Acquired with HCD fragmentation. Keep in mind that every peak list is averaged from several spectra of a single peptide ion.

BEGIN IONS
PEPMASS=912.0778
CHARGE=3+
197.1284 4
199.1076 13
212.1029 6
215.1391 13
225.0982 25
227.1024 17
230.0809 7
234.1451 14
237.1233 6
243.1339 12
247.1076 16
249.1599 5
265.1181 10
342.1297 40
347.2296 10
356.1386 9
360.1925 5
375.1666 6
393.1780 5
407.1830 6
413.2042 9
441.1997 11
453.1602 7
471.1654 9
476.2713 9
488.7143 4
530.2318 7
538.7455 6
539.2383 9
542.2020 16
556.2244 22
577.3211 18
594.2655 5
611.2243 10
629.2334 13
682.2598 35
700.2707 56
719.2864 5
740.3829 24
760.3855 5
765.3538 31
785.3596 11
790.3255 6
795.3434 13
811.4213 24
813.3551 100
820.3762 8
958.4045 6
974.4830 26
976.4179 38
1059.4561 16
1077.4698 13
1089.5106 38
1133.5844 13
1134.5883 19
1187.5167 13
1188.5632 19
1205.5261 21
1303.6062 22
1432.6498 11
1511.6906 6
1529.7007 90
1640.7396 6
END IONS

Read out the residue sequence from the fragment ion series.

With a charge of 3+, the precursor at m/z 912.0778 amounts to 2733.212 Da as a neutral molecule.

Starting from water plus a proton (19.018), the y series reads from the C-terminus:
y2 234.1451: +215.1273 = possibly K + S (order not shown)
y3 347.2296: +113.0845 = L/I
y4 476.2713: +129.0417 = E
y5 577.3211: +101.0498 = T
y6 740.3829: +163.0618 = Y
y7 811.4213: +71.0384 = A
y8 974.4830: +163.0617 = Y
y9 1089.5106: +115.0276 = D
y11 1303.6062: +214.0956 = possibly D + V (order not shown)
y12 1432.6498: +129.0436 = E
y13 1529.7007: +97.0509 = P
Subtract the last y ion from the whole peptide (MH+): 1204.52 = an open gap

We read the b series from the N-terminus, starting from a proton (1.007):
b2 225.0982: +224.0909 = possibly H + S (order not shown)
b3 356.1386: +131.0404 = M
b4 471.1654: +115.0268 = D
b5 542.2020: +71.0366 = A
b6 629.2334: +87.0314 = S
b7 700.2707: +71.0373 = A
b8 813.3551: +113.0844 = L/I
b9 976.4179: +163.0628 = Y
b10 1077.4698: +101.0519 = T
b11 1205.5261: +128.0563 = Q

These singly charged ions give only part of the sequence: (224.0909 Da)MDASALYTQPE(214.0956 Da)DYAYTEL(215.1273 Da). L is written for L/I.

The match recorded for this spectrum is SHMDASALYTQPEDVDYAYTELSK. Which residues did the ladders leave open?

224.0909: SH, 224.091 by calculation
214.0956: DV, 214.095 by calculation
215.1273: SK, 215.127 by calculation
Its calculated mass is 2733.212 Da, and the precursor gives 2733.212.

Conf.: confident, 99%
Fragment matches: 199.1076 is internal PE-CO | 215.1391 is internal EL-CO | 225.0982 is b2 | 227.1024 is internal PE | 234.1451 is y2 | 237.1233 is internal YT-CO | 243.1339 is internal EL | 247.1076 is internal YT-H2O | 265.1181 is internal YT | 342.1297 is internal PED | 347.2296 is y3 | 356.1386 is b3 | 375.1666 is internal YTQ-H2O | 393.1780 is internal YTQ | 407.1830 is b8²⁺ | 441.1997 is internal PEDV | 453.1602 is b4-H2O | 471.1654 is b4 | 476.2713 is y4 | 488.7143 is b9²⁺ | 530.2318 is b10-H2O²⁺ | 539.2383 is b10²⁺ | 542.2020 is b5 | 556.2244 is internal PEDVD | 577.3211 is y5 | 594.2655 is b11-H2O²⁺ | 611.2243 is b6-H2O | 629.2334 is b6 | 682.2598 is b7-H2O | 700.2707 is b7 | 719.2864 is internal PEDVDY | 740.3829 is y6 | 765.3538 is y13²⁺ | 785.3596 is a8 | 795.3434 is b8-H2O | 811.4213 is y7 | 813.3551 is b8 | 820.3762 is y14-H2O²⁺ | 958.4045 is b9-H2O | 974.4830 is y8 | 976.4179 is b9 | 1059.4561 is b10-H2O | 1077.4698 is b10 | 1089.5106 is y9 | 1187.5167 is b11-H2O | 1205.5261 is b11 | 1303.6062 is y11 | 1432.6498 is y12 | 1511.6906 is y13-H2O | 1529.7007 is y13 | 1640.7396 is y14-NH3